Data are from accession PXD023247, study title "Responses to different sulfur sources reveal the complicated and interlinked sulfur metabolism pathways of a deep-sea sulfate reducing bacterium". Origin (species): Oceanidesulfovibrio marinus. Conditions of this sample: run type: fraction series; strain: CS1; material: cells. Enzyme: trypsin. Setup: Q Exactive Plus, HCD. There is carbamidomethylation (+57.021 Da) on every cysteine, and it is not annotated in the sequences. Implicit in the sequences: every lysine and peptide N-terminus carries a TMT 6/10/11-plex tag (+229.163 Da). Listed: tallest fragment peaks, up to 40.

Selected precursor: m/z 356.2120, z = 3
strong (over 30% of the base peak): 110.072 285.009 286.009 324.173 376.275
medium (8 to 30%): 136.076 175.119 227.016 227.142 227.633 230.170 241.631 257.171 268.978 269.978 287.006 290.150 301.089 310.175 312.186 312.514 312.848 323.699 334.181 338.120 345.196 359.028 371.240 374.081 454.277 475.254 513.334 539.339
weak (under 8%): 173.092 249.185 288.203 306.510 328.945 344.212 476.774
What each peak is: none
Match: unknown